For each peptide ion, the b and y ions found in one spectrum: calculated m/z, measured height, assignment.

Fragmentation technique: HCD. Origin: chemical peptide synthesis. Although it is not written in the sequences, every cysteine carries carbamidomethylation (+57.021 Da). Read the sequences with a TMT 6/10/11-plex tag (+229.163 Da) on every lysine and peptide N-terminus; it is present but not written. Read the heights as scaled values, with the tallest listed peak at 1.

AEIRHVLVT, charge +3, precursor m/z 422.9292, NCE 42
110.071 0.780 (immonium H)
120.066 0.440 (y1)
219.134 0.080 (y2)
301.207 0.180 (b1)
350.221 1.000 (b4++)
418.751 0.650 (b5++)
430.250 0.500 (b2)
468.285 0.500 (b6++)
524.827 0.060 (b7++)
543.334 0.230 (b3)
699.435 0.380 (b4)

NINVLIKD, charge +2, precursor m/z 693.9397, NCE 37
344.213 1.000 (b1)
457.297 0.440 (b2)
491.303 0.560 (y2)
571.340 0.680 (b3)
604.387 0.410 (y3)
627.421 0.470 (b7++)
670.409 0.650 (b4)
717.471 0.470 (y4)
783.493 0.590 (b5)
816.539 0.150 (y5)
896.577 0.330 (b6)
930.582 0.300 (y6)
1043.666 0.130 (y7)

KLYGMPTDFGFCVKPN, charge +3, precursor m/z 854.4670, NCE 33
133.061 0.020 (y1)
230.114 0.220 (y2)
294.218 0.020 (b1++)
350.760 0.070 (b2++)
432.291 0.110 (b3++)
460.802 0.210 (b4++)
526.322 0.510 (b5++)
574.849 0.060 (b6++)
625.373 0.130 (b7++)
682.886 1.000 (b8++)
686.440 0.070 (y4)
700.512 0.070 (b2)
755.882 0.050 (y11++)
756.420 0.250 (b9++)
784.931 0.330 (b10++)
846.471 0.320 (y5)
858.465 0.150 (b11++)
863.576 0.050 (b3)
920.597 0.100 (b4)
938.481 0.080 (b12++)
993.539 0.070 (y6)
1050.560 0.110 (y7)
1051.637 0.260 (b5)
1166.644 0.080 (b14++)
1197.629 0.090 (y8)
1364.765 0.060 (b8)
1510.756 0.030 (y11)